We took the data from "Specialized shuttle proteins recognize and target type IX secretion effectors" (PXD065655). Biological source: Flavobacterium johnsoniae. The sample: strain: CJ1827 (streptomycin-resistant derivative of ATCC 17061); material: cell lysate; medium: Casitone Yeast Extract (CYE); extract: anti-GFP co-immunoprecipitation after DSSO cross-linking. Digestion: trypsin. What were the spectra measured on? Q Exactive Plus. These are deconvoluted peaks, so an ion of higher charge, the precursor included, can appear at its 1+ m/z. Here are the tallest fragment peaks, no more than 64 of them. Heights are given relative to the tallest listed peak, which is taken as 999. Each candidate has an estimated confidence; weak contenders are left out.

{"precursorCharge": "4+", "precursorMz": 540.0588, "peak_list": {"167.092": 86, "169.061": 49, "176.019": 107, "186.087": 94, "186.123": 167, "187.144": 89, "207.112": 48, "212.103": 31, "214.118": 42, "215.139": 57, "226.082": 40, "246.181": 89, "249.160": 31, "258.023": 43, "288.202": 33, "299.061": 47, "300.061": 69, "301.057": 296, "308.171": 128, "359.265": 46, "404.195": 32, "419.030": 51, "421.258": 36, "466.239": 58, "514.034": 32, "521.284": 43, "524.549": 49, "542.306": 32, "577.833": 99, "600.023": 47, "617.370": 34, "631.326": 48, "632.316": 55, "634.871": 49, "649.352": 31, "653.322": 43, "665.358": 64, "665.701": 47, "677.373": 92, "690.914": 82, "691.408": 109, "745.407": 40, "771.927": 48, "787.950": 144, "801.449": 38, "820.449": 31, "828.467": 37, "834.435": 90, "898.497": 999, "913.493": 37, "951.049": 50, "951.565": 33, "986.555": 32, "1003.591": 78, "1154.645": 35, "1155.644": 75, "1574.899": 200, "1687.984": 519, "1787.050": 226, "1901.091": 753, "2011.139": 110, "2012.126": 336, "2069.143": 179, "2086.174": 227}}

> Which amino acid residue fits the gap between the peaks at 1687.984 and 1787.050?
Gap 99.066: valine (V), residue mass 99.068.

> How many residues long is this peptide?
20 residues long.

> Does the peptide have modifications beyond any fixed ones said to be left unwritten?
Yes. Reportable: carbamidomethylation on H7.

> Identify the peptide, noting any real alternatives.
AGQNVLH[Carbamidomethyl]ILAGKPNQAEIVK (good)

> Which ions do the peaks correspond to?
- 186.087: int. GQ
- 186.123: int. GK
- 212.103: int. PN
- 214.118: int. NV
- 246.181: y2
- 308.171: int. LH[Carbamidomethyl]
- 359.265: y3
- 421.258: int. LH[Carbamidomethyl]I
- 521.284: int. NVLH[Carbamidomethyl]
- 542.306: y10++
- 577.833: y11++
- 653.322: int. PNQAEI
- 690.914: y13++
- 787.950: y14++
- 801.449: y7
- 898.497: y8
- 951.049: y17++
- 1154.645: y11
- 1574.899: y14
- 1687.984: y15
- 1787.050: y16
- 1901.091: y17
- 2012.126: y18-NH3
- 2069.143: y19-NH3
- 2086.174: y19